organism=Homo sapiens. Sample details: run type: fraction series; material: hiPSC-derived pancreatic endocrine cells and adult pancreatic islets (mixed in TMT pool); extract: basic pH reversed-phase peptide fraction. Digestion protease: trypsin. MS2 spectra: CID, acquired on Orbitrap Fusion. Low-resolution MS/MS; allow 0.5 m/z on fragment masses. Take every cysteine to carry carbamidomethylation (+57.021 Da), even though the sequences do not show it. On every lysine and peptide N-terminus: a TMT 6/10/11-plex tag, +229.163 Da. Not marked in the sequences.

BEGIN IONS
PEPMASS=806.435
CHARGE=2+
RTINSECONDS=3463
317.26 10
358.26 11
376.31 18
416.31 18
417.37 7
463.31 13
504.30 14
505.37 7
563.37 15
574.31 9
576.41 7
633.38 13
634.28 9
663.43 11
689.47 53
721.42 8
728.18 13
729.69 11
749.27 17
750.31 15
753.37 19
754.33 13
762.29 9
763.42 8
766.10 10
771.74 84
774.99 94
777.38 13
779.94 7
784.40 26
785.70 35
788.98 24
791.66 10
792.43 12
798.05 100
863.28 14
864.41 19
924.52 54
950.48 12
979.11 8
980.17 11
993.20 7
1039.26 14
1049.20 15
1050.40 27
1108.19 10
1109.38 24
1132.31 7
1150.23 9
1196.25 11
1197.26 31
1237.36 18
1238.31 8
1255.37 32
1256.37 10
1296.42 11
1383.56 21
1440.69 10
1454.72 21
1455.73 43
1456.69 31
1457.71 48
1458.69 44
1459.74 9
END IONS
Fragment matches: 416.31 -> b2; 376.31 -> y1; 749.27 -> b5; 563.37 -> b3; 863.28 -> y5; 504.30 -> y2; 633.38 -> y3; 358.26 -> y1-H2O; 317.26 -> b1; 762.29 -> y4; 721.42 -> a5
Interpretation: SVFGETEEQK (very strong)
Modifications: only the fixed ones | Formula: C65[13C]8H116N14[15N]2O24 | Calculated monoisotopic mass: 1610.8557 Da | Share of listed intensity explained: 11% | Bond coverage: 8 of 9 | Source protein: Homeobox protein Hox-B6 (HOXB6, P17509) | Protein's organism: Homo sapiens | Measured neutral mass: 1610.855 Da